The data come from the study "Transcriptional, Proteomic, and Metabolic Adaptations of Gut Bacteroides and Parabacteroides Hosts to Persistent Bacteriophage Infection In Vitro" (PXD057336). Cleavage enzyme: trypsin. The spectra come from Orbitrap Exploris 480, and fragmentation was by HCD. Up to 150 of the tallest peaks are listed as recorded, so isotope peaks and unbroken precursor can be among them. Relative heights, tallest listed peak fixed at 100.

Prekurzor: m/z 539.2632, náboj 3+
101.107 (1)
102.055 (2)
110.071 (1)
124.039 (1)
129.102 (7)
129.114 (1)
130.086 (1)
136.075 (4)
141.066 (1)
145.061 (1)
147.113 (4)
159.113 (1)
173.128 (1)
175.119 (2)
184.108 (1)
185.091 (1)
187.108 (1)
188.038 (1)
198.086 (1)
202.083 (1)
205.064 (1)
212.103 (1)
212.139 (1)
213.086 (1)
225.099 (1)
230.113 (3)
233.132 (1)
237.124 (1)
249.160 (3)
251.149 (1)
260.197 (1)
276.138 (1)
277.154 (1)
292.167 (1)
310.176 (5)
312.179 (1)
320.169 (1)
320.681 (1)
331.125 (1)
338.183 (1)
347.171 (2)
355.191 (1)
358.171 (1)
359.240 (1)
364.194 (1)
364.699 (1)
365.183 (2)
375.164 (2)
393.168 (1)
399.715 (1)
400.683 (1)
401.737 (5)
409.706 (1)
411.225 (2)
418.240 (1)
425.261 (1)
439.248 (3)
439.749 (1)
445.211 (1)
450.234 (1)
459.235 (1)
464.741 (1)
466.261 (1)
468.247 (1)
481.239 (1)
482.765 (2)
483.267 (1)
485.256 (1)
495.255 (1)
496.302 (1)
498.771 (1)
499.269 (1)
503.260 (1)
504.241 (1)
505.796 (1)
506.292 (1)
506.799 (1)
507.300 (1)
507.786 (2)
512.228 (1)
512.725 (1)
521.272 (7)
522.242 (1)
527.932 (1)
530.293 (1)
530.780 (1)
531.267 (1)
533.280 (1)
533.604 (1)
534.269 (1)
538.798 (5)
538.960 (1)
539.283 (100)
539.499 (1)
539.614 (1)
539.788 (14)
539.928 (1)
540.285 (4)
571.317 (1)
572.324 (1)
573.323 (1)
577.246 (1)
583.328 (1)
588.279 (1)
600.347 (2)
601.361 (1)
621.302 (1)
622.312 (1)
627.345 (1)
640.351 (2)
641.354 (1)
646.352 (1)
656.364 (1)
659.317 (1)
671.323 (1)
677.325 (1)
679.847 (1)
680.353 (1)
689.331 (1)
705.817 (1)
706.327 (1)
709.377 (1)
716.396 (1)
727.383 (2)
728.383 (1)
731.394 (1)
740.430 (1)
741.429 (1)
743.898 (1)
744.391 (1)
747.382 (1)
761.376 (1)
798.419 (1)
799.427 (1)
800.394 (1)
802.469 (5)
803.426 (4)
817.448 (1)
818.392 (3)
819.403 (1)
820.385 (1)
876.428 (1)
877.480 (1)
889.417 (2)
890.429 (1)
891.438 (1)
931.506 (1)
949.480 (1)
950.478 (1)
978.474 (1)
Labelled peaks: 175.119 y1+ +R, 312.179 y2+ +H, 425.261 y3+ +L, 496.302 y4+ +A, 583.328 y5+ +S, 292.167 y5++, 640.351 y6+ +G, 320.681 y6++, 727.383 y7+ +S, 364.194 y7++, 798.419 y8+ +A, 399.715 y8++, 459.235 b4+, 588.279 b5+ +E, 689.331 b6+ +T, 889.417 b8+ +EA, 445.211 b8++, 709.377 y7-H2O+, 355.191 y7-H2O++, 671.323 b6-H2O+, 400.683 b7-H2O++, 101.107 a1+, 102.055 imm(E), 110.071 imm(H), 129.114 imm(R), 364.699 y7++ isotope, 641.354 y6+ isotope, 728.383 y7+ isotope, 799.427 y8+ isotope
Best candidate: KGC(+57.02)LETEASGSALHR, probability 90%
Elemental formula: C65H110N22O24S | Neutral mass: 1614.768 Da | Order taken from the database: K1-L4
Probable second peptide in the scan: M(+15.99)KSDIEIAR/2 at m/z 539.78, with 276.138 b2+, 359.240 y3+, 601.361 y5+, 716.396 y6+, 803.426 y7+